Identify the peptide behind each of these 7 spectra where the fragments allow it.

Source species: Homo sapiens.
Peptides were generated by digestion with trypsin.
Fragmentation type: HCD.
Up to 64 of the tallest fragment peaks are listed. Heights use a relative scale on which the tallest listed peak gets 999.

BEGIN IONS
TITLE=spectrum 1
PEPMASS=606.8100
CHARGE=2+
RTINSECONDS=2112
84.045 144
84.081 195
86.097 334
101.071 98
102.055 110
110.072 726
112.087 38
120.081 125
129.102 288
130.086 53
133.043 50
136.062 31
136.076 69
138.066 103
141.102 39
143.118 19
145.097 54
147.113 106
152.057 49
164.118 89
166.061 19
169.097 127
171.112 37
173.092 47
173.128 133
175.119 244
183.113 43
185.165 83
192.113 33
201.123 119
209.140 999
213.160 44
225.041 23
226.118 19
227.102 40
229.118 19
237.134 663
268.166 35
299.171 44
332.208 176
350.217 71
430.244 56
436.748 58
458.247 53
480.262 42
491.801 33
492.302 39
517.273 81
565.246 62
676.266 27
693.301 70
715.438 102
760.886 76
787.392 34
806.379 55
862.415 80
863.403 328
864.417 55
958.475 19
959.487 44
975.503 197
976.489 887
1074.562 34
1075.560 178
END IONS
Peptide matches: {"HVIGLQMGSN[Deamidated]R": "95%"}
Fragment annotation:
- imm(Q-NH3), 84.045
- imm(L/I), 86.097
- imm(Q), 101.071
- imm(H), 110.072
- imm(R-NH3), 112.087
- int(IG-CO), 143.118
- int(IG), 171.112
- y1, 175.119
- int(VI-CO), 185.165
- a2, 209.140
- int(VI), 213.160
- b2, 237.134
- int(GLQ), 299.171
- b3-H2O, 332.208
- b3, 350.217
- y5, 565.246
- y6-NH3, 676.266
- y6, 693.301
- y7, 806.379
- y8, 863.403
- y9-H2O, 958.475
- y9, 976.489
- y10, 1075.560

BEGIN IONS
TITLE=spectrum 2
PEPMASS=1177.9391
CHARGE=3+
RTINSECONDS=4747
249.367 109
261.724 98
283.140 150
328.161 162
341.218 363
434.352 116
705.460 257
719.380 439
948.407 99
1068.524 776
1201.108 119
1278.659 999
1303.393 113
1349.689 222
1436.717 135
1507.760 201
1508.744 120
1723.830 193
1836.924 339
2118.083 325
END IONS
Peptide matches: {"VIQAQTAFSANPANPAILSEASAPIPHDGNLYPR as its M+1 isotope": "80%", "VIQAQTAFSANPAN[Deamidated]PAILSEASAPIPHDGNLYPR": "10%"}
Fragment annotation, taking the likeliest candidate:
- int(ANP), 283.140
- int(QAQ), 328.161
- b3, 341.218
- y6, 719.380
- y9, 1068.524
- y11, 1278.659
- y12, 1349.689
- y13, 1436.717
- y14, 1507.760
- y16, 1723.830
- y17, 1836.924
- y20, 2118.083

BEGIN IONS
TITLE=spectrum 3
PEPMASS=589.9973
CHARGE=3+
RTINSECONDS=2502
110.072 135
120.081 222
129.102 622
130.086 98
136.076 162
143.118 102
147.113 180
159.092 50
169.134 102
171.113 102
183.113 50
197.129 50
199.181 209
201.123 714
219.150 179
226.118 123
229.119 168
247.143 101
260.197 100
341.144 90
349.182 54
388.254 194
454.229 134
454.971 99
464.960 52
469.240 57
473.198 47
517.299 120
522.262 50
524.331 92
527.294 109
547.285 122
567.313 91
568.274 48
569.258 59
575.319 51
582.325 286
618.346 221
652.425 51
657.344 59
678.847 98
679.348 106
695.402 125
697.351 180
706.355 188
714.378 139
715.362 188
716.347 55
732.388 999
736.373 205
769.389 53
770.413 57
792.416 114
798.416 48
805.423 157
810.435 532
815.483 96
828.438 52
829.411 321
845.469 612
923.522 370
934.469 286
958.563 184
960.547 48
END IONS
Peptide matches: {"DLKPQN[Deamidated]LLINTEGAIK": "95%"}
Fragment annotation:
- y1-H2O, 129.102
- y1-NH3, 130.086
- y1, 147.113
- a2, 201.123
- int(PQ), 226.118
- b2, 229.119
- y2, 260.197
- int(PQN[Deamidated]), 341.144
- b6^2, 349.182
- y4, 388.254
- int(PQN[Deamidated]L), 454.229
- int(KPQN[Deamidated]), 469.240
- y5, 517.299
- b10-NH3^2, 567.313
- b5, 582.325
- y6, 618.346
- b6-H2O, 679.348
- b6, 697.351
- y7-H2O, 714.378
- y7-NH3, 715.362
- y7, 732.388
- b7, 810.435
- y8, 845.469
- b8, 923.522
- y9, 958.563

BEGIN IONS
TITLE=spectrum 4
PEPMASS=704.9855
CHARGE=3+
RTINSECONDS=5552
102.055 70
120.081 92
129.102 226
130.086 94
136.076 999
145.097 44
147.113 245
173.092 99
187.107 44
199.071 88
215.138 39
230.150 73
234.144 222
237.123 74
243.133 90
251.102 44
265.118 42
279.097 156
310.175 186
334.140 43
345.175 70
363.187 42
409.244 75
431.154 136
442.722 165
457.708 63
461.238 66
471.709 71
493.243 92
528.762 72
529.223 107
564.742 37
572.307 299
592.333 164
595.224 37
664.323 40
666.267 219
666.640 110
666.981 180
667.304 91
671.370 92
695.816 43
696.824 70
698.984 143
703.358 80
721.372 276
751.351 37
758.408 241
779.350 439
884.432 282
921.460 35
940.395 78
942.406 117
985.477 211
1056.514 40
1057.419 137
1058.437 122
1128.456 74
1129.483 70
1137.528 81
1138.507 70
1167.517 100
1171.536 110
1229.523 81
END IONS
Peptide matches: {"DC[Carbamidomethyl]RYALYDATYETKESK": "90%"}
Fragment annotation:
- imm(E), 102.055
- y1-H2O, 129.102
- y1-NH3, 130.086
- imm(Y), 136.076
- y1, 147.113
- y3-H2O^2, 173.092
- int(TK), 230.150
- y2, 234.144
- int(TY-CO), 237.123
- int(YD-CO), 251.102
- int(TY), 265.118
- int(YD), 279.097
- y3-H2O, 345.175
- y3, 363.187
- y7^2, 442.722
- b7^2, 471.709
- y8^2, 493.243
- y9^2, 528.762
- b8^2, 529.223
- b9^2, 564.742
- y5, 592.333
- b4, 595.224
- b5, 666.267
- parent-H2O^3, 698.984
- y6-H2O, 703.358
- y6, 721.372
- y13-NH3^2, 751.351
- b6, 779.350
- y7, 884.432
- b15^2, 940.395
- b7, 942.406
- y8, 985.477
- y9, 1056.514
- b9, 1128.456
- y10, 1171.536
- b10, 1229.523

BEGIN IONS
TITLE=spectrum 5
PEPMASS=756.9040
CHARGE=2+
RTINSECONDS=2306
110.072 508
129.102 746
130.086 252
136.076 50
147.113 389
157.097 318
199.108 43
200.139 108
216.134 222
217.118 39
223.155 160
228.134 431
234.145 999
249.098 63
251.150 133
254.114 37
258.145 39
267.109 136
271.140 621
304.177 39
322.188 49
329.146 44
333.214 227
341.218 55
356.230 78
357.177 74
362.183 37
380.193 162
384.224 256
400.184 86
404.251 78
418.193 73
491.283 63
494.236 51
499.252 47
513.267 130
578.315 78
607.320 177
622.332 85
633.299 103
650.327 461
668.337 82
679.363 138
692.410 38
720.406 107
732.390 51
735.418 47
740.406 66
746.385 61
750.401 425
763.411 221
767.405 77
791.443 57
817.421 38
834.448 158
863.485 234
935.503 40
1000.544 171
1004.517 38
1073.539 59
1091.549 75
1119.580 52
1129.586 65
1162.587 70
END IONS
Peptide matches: {"[Carbamyl]-LNLEHIATSSAVSK": "99%"}
Fragment annotation:
- imm(H), 110.072
- a1, 129.102
- y1-NH3, 130.086
- y1, 147.113
- b1, 157.097
- int(NL-CO), 200.139
- y2-H2O, 216.134
- y2-NH3, 217.118
- int(HI-CO), 223.155
- int(NL), 228.134
- y2, 234.145
- int(EH-H2O), 249.098
- int(HI), 251.150
- b2-NH3, 254.114
- int(SAV), 258.145
- int(EH), 267.109
- b2, 271.140
- int(HIA), 322.188
- y3, 333.214
- a3, 356.230
- int(NLE), 357.177
- int(LEH-H2O), 362.183
- int(LEH), 380.193
- b3, 384.224
- y4, 404.251
- y5, 491.283
- int(NLEH), 494.236
- b4, 513.267
- y6, 578.315
- a5, 622.332
- b5-NH3, 633.299
- b5, 650.327
- y7, 679.363
- y8-H2O, 732.390
- a6, 735.418
- b6-NH3, 746.385
- y8, 750.401
- b6, 763.411
- b7-NH3, 817.421
- b7, 834.448
- y9, 863.485
- b8, 935.503
- y10, 1000.544
- b9-H2O, 1004.517
- b10-H2O, 1091.549
- y11, 1129.586
- b11-H2O, 1162.587

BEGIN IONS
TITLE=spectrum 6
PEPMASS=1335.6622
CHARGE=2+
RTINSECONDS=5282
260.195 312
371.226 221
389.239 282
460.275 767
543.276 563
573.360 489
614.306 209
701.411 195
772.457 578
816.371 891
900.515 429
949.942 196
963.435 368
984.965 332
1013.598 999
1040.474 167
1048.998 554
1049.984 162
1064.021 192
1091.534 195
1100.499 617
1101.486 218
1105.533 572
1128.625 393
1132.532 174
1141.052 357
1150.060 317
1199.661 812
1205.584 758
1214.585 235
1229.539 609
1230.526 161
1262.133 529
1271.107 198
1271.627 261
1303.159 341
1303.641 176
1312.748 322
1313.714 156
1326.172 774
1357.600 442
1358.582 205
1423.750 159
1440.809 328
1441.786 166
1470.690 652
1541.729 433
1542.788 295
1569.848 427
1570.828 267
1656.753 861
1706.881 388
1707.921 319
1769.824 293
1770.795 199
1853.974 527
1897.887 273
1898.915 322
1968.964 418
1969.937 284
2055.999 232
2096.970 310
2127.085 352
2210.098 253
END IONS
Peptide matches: {"KLEGDASDFHEQIADLQAQIAELK as its M+1 isotope": "90%"}
Fragment annotation:
- y2, 260.195
- b3, 371.226
- y3, 389.239
- y4, 460.275
- b5, 543.276
- y5, 573.360
- b6, 614.306
- y6, 701.411
- y7, 772.457
- b8, 816.371
- y8, 900.515
- b9, 963.435
- b18^2, 984.965
- y9, 1013.598
- b19-NH3^2, 1040.474
- b19^2, 1048.998
- y19^2, 1064.021
- b10, 1100.499
- b20^2, 1105.533
- y10, 1128.625
- b21-NH3^2, 1132.532
- b21^2, 1141.052
- y21^2, 1150.060
- y11, 1199.661
- b22^2, 1205.584
- y22^2, 1214.585
- b11, 1229.539
- b23^2, 1262.133
- y23^2, 1271.107
- y12, 1312.748
- parent-H2O^2, 1326.172
- b12, 1357.600
- y13, 1440.809
- b13, 1470.690
- b14, 1541.729
- y14, 1569.848
- b15, 1656.753
- y15, 1706.881
- b16, 1769.824
- y16, 1853.974
- b17, 1897.887
- b18, 1968.964
- y18, 2055.999
- b19, 2096.970
- y19, 2127.085
- b20, 2210.098

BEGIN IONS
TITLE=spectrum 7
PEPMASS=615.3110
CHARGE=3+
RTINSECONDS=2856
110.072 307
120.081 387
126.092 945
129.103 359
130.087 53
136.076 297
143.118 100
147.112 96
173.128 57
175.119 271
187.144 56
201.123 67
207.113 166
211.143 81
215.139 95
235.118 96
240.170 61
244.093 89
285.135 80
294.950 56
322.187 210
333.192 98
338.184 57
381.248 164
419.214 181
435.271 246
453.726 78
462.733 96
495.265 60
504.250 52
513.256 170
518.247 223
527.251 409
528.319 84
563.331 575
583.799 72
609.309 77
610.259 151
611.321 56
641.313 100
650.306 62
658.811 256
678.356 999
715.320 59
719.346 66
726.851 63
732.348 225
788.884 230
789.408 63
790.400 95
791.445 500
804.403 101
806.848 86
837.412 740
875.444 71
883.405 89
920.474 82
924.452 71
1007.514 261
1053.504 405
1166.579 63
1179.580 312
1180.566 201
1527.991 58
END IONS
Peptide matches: {"[Acetyl]-KPLFHGDSEIDQLFR": "99%"}
Fragment annotation:
- imm(H), 110.072
- imm(F), 120.081
- a1, 143.118
- y1, 175.119
- int(PL), 211.143
- a2, 240.170
- int(DQ), 244.093
- int(FH), 285.135
- y2, 322.187
- b5^2, 333.192
- b3, 381.248
- b7^2, 419.214
- y3, 435.271
- b8-H2O^2, 453.726
- b8^2, 462.733
- y8-H2O^2, 495.265
- b9-H2O^2, 518.247
- b9^2, 527.251
- b4, 528.319
- y4, 563.331
- b10^2, 583.799
- parent-H2O^3, 609.309
- b11^2, 641.313
- y11-NH3^2, 650.306
- y11^2, 658.811
- y5, 678.356
- y12^2, 732.348
- y13^2, 788.884
- y6, 791.445
- b7, 837.412
- y7, 920.474
- b8, 924.452
- y8, 1007.514
- b9, 1053.504
- b10, 1166.579
- y10, 1179.580